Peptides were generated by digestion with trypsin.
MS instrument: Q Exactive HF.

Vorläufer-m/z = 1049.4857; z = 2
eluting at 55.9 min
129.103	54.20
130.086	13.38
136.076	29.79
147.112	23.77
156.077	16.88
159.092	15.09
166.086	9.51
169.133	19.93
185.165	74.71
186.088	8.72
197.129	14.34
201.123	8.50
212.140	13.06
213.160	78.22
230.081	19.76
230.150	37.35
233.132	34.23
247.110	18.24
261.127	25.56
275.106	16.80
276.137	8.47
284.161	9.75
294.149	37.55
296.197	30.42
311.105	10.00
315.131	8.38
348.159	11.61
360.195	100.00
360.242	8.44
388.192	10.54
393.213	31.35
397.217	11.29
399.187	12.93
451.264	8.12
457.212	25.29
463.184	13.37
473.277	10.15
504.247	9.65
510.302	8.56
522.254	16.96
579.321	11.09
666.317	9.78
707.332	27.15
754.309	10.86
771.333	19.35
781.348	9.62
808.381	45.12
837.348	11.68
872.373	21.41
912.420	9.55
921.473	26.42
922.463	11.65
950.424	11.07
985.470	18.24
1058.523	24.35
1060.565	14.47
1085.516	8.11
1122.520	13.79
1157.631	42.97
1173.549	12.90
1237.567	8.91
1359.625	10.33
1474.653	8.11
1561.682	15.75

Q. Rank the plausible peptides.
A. LVM[Oxidation]LSDWDHLTGQEYM[Oxidation]K
How sure: firm, 99%

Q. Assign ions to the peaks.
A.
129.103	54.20 y1-H2O
130.086	13.38 y1-NH3
136.076	29.79 Y immonium
147.112	23.77 y1
156.077	16.88 ?
159.092	15.09 W immonium
166.086	9.51 ?
169.133	19.93 ?
185.165	74.71 a2
186.088	8.72 ?
197.129	14.34 ?
201.123	8.50 ?
212.140	13.06 ?
213.160	78.22 b2
230.081	19.76 ?
230.150	37.35 y2-CH4SO
233.132	34.23 ?
247.110	18.24 ?
261.127	25.56 ?
275.106	16.80 ?
276.137	8.47 y2-H2O
284.161	9.75 ?
294.149	37.55 y2
296.197	30.42 b3-CH4SO
311.105	10.00 ?
315.131	8.38 internal-GQE
348.159	11.61 internal-M[Oxidation]LS
360.195	100.00 b3
360.242	8.44 ?
388.192	10.54 ?
393.213	31.35 y3-CH4SO
397.217	11.29 ?
399.187	12.93 ?
451.264	8.12 ?
457.212	25.29 y3
463.184	13.37 internal-M[Oxidation]LSD
473.277	10.15 b4
504.247	9.65 ?
510.302	8.56 ?
522.254	16.96 y4-CH4SO
579.321	11.09 ?
666.317	9.78 ?
707.332	27.15 y6-CH4SO
754.309	10.86 y6-NH3
771.333	19.35 y6
781.348	9.62 ?
808.381	45.12 y7-CH4SO
837.348	11.68 ?
872.373	21.41 y7
912.420	9.55 ?
921.473	26.42 y8-CH4SO
922.463	11.65 ?
950.424	11.07 ?
985.470	18.24 y8
1058.523	24.35 y9-CH4SO
1060.565	14.47 ?
1085.516	8.11 ?
1122.520	13.79 y9
1157.631	42.97 ?
1173.549	12.90 y10-CH4SO
1237.567	8.91 y10
1359.625	10.33 y11-CH4SO
1474.653	8.11 y12-CH4SO
1561.682	15.75 ?